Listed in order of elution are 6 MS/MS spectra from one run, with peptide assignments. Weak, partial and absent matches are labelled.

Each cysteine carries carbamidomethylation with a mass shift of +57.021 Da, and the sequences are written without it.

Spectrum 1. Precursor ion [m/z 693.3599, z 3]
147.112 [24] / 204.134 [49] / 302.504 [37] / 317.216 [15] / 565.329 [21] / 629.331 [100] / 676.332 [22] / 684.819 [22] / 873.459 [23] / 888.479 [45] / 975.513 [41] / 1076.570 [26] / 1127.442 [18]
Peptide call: KKTESDALETSGEQTGVIGK [highly likely, 90%]
Molecular formula: C86H148N24O35
Protein: Uncharacterized protein (A0A7M7HAU3)
Protein's organism: Nasonia vitripennis
Measured neutral mass: 2077.058 Da
Residues whose order the peaks leave open: K1-L8, G12-V17
Fragment matches: 147.112 y1; 204.134 y2; 317.216 y3; 873.459 b8; 888.479 y9; 975.513 y10; 1076.570 y11

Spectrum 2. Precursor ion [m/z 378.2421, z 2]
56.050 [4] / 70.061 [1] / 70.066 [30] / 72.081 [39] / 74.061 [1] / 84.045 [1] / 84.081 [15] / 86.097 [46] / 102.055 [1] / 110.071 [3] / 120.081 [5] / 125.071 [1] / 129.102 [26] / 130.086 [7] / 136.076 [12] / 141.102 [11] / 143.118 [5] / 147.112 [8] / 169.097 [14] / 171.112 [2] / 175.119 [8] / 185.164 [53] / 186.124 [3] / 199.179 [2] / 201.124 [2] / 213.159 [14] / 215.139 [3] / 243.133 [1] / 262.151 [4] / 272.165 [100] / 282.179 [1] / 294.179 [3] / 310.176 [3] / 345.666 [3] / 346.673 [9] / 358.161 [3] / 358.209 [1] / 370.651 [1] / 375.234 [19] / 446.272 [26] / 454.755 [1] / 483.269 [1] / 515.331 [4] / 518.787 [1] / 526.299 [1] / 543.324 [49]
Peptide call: LVPAISR [highly likely, 85%]
Molecular formula: C34H62N10O9
Protein: HEAT repeat-containing protein 2 (100124160, A0A7M7LV92)
Protein's organism: Nasonia vitripennis
Measured neutral mass: 754.470 Da
Residues whose order the peaks leave open: L1-V2
Fragment matches: 70.066 imm. P; 72.081 imm. V; 86.097 imm. L/I; 141.102 int. PA-CO; 169.097 int. PA; 175.119 y1; 185.164 a2; 201.124 int. IS; 213.159 b2; 262.151 y2; 272.165 y5^2+; 282.179 int. PAI; 358.209 y3-NH3; 375.234 y3; 446.272 y4; 526.299 y5-NH3; 543.324 y5

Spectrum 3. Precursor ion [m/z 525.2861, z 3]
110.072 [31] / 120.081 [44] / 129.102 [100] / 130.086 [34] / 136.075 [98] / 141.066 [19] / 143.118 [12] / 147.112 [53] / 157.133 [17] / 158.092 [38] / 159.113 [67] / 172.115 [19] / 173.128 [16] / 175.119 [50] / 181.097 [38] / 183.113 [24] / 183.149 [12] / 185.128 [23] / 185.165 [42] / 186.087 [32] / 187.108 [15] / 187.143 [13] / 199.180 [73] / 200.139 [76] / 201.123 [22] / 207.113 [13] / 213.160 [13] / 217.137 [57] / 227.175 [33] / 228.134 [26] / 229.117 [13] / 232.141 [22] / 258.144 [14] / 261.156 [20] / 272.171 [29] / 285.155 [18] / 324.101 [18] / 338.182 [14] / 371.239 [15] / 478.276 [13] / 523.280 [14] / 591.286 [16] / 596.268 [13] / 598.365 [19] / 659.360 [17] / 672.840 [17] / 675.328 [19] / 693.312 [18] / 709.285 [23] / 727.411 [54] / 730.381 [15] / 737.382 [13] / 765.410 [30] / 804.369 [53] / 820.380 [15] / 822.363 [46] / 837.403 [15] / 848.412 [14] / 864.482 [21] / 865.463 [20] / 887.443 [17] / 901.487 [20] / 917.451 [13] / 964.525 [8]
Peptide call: unknown
Measured neutral mass: 1572.836 Da

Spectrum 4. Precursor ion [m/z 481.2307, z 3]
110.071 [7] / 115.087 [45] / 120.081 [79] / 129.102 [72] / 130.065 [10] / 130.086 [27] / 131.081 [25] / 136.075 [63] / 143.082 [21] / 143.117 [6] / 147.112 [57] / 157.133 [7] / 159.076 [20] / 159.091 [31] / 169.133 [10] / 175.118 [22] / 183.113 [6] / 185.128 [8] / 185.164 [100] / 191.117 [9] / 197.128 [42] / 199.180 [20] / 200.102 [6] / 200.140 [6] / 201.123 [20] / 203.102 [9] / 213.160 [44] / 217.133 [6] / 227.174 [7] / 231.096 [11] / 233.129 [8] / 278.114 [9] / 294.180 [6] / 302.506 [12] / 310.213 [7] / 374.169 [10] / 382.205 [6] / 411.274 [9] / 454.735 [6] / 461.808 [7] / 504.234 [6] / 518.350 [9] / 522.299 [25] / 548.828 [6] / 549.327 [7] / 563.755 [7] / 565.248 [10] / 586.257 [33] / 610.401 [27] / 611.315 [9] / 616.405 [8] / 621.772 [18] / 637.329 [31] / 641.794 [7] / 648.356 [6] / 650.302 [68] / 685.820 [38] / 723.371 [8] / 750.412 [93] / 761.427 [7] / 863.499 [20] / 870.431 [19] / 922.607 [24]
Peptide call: unassigned
Measured neutral mass: 1440.670 Da

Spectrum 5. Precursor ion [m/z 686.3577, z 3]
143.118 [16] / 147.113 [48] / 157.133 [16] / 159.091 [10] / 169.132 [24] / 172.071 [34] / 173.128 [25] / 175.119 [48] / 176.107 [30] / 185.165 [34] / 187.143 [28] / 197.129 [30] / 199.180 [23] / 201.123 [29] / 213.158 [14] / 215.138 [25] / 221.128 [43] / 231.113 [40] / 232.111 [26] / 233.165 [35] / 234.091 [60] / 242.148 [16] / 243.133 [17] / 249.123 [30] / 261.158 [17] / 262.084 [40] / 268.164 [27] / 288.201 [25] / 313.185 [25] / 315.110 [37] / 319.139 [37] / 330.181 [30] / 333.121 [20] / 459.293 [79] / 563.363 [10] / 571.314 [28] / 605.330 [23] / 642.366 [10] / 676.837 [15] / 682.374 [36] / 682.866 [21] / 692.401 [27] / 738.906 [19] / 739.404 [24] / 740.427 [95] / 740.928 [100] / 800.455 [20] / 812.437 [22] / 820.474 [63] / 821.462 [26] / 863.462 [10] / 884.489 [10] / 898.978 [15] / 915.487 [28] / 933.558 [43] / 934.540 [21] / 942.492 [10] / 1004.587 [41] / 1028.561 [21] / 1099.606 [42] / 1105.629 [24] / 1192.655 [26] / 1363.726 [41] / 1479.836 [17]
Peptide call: unknown
Measured neutral mass: 2056.051 Da

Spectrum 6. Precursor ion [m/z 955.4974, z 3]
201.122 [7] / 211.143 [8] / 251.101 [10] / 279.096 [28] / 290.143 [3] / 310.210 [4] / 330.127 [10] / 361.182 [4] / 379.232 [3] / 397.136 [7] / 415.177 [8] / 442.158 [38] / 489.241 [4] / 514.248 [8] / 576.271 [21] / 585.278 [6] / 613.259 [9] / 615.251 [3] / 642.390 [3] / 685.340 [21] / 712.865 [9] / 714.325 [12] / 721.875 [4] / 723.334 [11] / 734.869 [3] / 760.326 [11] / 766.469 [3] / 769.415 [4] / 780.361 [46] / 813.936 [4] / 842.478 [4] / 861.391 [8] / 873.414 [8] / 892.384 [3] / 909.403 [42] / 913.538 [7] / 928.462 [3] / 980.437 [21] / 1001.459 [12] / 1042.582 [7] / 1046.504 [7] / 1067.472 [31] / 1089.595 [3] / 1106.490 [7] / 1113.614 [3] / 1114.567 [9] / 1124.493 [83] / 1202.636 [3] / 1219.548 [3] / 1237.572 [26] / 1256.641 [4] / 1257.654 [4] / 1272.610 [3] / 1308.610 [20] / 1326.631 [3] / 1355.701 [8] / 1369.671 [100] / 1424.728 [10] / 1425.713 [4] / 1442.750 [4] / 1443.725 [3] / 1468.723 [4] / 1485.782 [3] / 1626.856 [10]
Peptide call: unassigned
Measured neutral mass: 2863.470 Da

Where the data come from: The sample was obtained from Nasonia vitripennis. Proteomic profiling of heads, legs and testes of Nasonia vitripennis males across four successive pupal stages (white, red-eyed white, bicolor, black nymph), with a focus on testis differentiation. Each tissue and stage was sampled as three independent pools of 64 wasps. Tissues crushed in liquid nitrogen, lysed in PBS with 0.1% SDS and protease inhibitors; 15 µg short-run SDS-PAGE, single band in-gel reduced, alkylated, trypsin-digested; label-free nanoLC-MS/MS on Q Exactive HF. The proteins had been digested by trypsin. Acquired on Q Exactive HF.